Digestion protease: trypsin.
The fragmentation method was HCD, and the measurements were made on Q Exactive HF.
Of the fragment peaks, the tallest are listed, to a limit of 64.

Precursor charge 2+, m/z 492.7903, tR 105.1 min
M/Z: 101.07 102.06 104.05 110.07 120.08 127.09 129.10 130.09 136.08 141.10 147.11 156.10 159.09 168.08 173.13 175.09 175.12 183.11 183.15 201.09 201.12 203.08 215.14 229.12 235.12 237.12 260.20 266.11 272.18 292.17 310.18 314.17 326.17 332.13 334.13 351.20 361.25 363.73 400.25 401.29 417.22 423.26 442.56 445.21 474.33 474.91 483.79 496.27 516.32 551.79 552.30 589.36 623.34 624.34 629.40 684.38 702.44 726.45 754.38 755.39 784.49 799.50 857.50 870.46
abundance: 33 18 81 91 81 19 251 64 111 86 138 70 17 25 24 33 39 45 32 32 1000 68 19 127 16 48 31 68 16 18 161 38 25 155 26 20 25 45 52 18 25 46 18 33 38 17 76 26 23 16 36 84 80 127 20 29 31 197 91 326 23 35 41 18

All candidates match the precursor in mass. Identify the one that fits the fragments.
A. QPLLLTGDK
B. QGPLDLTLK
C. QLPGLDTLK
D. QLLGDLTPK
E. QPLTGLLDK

B (QGPLDLTLK). Matched b and y ions by option: 1 for A, 8 for B, 5 for C, 1 for D and 1 for E.

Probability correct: 0.99
Annotation: {"147.11": "y1", "260.20": "y2", "361.25": "y3", "474.33": "y4", "589.36": "y5", "702.44": "y6", "799.50": "y7", "400.25": "y7++", "129.10": "y1-H2O", "130.09": "y1-NH3", "168.08": "b2-H2O", "266.11": "b3-NH3", "101.07": "a1", "483.79": "parent-H2O++"}
Likely co-fragmented peptide: DIMAEIYK (2+, m/z 491.75): b2 229.12, y2 310.18, y3 423.26, y4 552.30, y5 623.34, y6 754.38